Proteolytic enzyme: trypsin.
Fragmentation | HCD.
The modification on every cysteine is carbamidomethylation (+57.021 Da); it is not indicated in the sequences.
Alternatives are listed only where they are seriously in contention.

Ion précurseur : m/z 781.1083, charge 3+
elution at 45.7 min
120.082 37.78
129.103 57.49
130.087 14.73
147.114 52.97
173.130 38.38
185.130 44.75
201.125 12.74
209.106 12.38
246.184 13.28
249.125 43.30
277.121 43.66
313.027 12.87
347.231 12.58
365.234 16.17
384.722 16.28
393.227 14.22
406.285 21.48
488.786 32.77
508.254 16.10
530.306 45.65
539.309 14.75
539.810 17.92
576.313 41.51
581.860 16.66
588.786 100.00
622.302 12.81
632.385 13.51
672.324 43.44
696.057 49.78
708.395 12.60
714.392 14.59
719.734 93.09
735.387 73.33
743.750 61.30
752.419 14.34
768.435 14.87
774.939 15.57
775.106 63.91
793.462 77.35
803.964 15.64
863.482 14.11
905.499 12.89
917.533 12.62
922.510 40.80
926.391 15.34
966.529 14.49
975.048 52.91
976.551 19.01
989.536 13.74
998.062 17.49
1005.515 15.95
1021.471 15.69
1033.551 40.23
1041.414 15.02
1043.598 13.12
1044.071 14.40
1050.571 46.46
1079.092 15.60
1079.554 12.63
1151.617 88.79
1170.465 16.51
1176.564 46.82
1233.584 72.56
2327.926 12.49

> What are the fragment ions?
719.734,y19(3+)
1151.617,y10
793.462,y7
735.387,b7
775.106,p-18(3+)
129.103,y1-18
147.114,y1
975.048,y17(2+)
696.057,y18(3+)
1050.571,y9
530.306,b10-18(2+)
185.130,b2
249.125,FT internal
576.313,y10(2+)
922.510,y8
1033.551,y9-17
173.130,TV-28 internal
120.082,F immonium
488.786,b9(2+)
539.810,b10(2+) M+1
365.234,a4
508.254,b5
803.964,y14(2+)
1079.092,y19(2+)
774.939,b14(2+)
539.309,b10(2+)
130.087,y1-17
966.529,y17-17(2+)
393.227,b4
863.482,b8
989.536,b18-17(2+)
246.184,y2
622.302,b6
201.125,TV internal
917.533,y16(2+)
347.231,y3
209.106,AH internal

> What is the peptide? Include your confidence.
LAAHDNLKLTITQEGNKFTVK - 99%